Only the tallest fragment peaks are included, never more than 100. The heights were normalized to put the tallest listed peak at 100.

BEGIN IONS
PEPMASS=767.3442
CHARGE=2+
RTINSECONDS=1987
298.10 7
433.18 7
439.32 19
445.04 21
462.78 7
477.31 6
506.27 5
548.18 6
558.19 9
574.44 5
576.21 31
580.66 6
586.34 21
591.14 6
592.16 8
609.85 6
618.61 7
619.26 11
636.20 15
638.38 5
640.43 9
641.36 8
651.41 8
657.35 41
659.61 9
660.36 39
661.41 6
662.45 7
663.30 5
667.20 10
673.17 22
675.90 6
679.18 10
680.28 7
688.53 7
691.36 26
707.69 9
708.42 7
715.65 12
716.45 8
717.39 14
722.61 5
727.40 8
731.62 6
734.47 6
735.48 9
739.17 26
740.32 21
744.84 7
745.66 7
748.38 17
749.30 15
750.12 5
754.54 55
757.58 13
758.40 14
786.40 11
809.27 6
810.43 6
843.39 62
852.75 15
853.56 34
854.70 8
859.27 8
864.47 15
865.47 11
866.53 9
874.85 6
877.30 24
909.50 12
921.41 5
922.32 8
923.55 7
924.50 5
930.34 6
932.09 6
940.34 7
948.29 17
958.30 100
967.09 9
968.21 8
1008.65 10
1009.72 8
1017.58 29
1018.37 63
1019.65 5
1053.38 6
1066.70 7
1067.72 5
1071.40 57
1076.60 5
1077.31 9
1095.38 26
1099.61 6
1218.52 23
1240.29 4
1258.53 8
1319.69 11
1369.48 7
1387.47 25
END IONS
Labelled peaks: 439.32 [y3] | 586.34 [y4] | 657.35 [y5] | 786.40 [y6] | 843.39 [y7] | 958.30 [y8] | 1071.40 [y9] | 1218.52 [y10] | 609.85 [y10++] | 1319.69 [y11] | 660.36 [y11++] | 576.21 [b5] | 691.36 [b6] | 748.38 [b7] | 877.30 [b8] | 948.29 [b9] | 1095.38 [b10] | 1258.53 [b11] | 1387.47 [b12] | 940.34 [y8-H2O] | 1053.38 [y9-H2O] | 298.10 [b3-H2O] | 445.04 [b4-H2O] | 558.19 [b5-H2O] | 673.17 [b6-H2O] | 859.27 [b8-H2O] | 930.34 [b9-H2O] | 1077.31 [b10-H2O] | 1369.48 [b12-H2O] | 548.18 [a5] | 758.40 [prec-H2O++]
Shortlist:
- DVTFLDGEAM[Oxidation]YEK, probability 99%
Molecular formula: C67H100N14O25S | Precursor mass error: +2.2 ppm | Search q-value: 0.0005 | Precursor neutral mass: 1532.674 Da

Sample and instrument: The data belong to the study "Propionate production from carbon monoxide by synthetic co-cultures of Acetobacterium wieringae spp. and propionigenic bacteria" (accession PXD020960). The study covers Acetobacterium wieringae and Anaerotignum neopropionicum DSM 3847. Experimental condition: strain: Acetobacterium wieringae strain JM + Anaerotignum neopropionicum DSM 3847; material: cell pellet; treatment: carbon monoxide with 20 mM acetate; medium: basal medium with 1 mM formate, 0.1 g/L yeast extract, 20 mM acetate, CO/N2/CO2 (50:30:20) headspace; time: day 15; extract: SDS lysate, in-gel trypsin digest; fraction: gel slice 3. Digestion protease: trypsin. MS instrument: LTQ Orbitrap | fragmentation: CID. Fragment tolerance: 0.5 m/z.